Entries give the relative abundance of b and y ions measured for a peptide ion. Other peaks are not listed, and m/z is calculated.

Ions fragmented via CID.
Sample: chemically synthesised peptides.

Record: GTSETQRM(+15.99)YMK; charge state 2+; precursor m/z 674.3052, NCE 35
mz 1201.498 intens 999 <b10> | mz 487.233 intens 428 <y7^2+> | mz 595.271 intens 428 <y9^2+> | mz 1070.457 intens 428 <b9> | mz 278.153 intens 285 <y2> |
mz 760.358 intens 285 <b7> | mz 973.459 intens 285 <y7> | mz 441.217 intens 143 <y3> | mz 535.732 intens 143 <b9^2+> | mz 744.353 intens 143 <y5>

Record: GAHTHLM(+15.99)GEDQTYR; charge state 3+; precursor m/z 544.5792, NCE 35
mz 533.225 intens 999 <b10^2+> | mz 683.806 intens 542 <y11^2+> | mz 868.380 intens 528 <y7> | mz 475.711 intens 442 <b9^2+> | mz 682.315 intens 442 <y5> |
mz 382.679 intens 385 <b7^2+> | mz 567.289 intens 357 <y4> | mz 564.753 intens 328 <y9^2+> | mz 752.336 intens 328 <y12^2+> | mz 508.211 intens 257 <y8^2+> |
mz 504.231 intens 228 <b5> | mz 439.230 intens 214 <y3> | mz 309.161 intens 157 <b6^2+> | mz 617.315 intens 157 <b6> | mz 411.190 intens 128 <b8^2+> |
mz 633.283 intens 128 <y10^2+> | mz 338.182 intens 114 <y2> | mz 597.254 intens 114 <b11^2+> | mz 1015.415 intens 100 <y8> | mz 647.778 intens 86 <b12^2+> |
mz 811.358 intens 86 <y6> | mz 266.125 intens 57 <b3> | mz 341.661 intens 57 <y5^2+> | mz 764.351 intens 43 <b7> | mz 175.119 intens 29 <y1> |
mz 367.172 intens 29 <b4> | mz 729.309 intens 29 <b13^2+> | mz 1065.442 intens 29 <b10> | mz 1128.499 intens 29 <y9> | mz 252.619 intens 14 <b5^2+> |
mz 406.183 intens 14 <y6^2+> | mz 434.693 intens 14 <y7^2+> | mz 950.415 intens 14 <b9>

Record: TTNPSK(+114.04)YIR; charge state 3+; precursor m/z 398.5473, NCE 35
mz 496.270 intens 999 <y7^2+> | mz 451.266 intens 719 <y3> | mz 439.248 intens 689 <y6^2+> | mz 203.103 intens 240 <b2> | mz 546.793 intens 240 <y8^2+> |
mz 347.206 intens 230 <y4^2+> | mz 175.119 intens 200 <y1> | mz 288.203 intens 180 <y2> | mz 372.188 intens 150 <b6^2+> | mz 390.722 intens 140 <y5^2+> |
mz 501.230 intens 90 <b5> | mz 317.146 intens 50 <b3> | mz 453.719 intens 50 <b7^2+> | mz 414.198 intens 40 <b4> | mz 510.261 intens 30 <b8^2+> |
mz 693.404 intens 30 <y4> | mz 226.137 intens 10 <y3^2+> | mz 780.436 intens 10 <y5>

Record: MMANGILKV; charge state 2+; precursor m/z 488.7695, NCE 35
mz 714.451 intens 999 <y7> | mz 430.230 intens 440 <b8^2+> | mz 731.358 intens 230 <b7> | mz 263.088 intens 200 <b2> | mz 845.491 intens 190 <y8> |
mz 246.181 intens 140 <y2> | mz 643.414 intens 130 <y6> | mz 859.453 intens 130 <b8> | mz 359.265 intens 90 <y3> | mz 334.125 intens 80 <b3> |
mz 618.274 intens 70 <b6> | mz 529.371 intens 60 <y5> | mz 423.249 intens 40 <y8^2+> | mz 448.168 intens 40 <b4> | mz 472.349 intens 40 <y4> |
mz 357.729 intens 20 <y7^2+>